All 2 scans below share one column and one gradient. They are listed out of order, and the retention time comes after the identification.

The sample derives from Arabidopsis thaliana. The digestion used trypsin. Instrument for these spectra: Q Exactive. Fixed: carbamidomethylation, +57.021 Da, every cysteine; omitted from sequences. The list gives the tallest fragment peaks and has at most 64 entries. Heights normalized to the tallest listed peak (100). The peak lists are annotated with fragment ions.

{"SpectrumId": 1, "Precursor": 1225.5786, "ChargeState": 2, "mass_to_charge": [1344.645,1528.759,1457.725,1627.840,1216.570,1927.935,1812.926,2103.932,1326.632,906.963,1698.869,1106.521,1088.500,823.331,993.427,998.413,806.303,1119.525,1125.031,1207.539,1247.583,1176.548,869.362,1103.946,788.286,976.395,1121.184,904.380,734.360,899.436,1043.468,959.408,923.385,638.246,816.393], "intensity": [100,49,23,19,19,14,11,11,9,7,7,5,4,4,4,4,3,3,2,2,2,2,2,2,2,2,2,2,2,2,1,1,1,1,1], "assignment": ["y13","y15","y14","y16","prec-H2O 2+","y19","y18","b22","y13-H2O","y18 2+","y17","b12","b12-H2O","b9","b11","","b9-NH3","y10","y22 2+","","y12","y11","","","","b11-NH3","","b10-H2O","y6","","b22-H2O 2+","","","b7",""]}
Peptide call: GGSTGYDNAVALPAGGRGDEEELSK (confident)
Recorded at 29.4 min

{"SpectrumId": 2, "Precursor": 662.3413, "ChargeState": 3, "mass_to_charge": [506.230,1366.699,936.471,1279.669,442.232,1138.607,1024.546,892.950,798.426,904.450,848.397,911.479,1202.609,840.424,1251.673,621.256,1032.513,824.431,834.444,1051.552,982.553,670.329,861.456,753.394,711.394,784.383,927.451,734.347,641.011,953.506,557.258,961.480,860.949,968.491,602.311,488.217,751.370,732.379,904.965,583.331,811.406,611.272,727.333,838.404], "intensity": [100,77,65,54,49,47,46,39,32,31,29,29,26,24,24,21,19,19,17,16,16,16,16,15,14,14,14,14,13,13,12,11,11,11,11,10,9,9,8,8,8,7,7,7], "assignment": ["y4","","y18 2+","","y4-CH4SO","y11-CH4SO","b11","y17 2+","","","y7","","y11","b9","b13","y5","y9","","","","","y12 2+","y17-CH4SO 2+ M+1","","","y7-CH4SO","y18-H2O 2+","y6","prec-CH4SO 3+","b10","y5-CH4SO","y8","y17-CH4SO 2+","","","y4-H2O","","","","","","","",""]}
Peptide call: ISSGITSHGLALNIDPDM(ox)K (confident)
Recorded at 32.7 min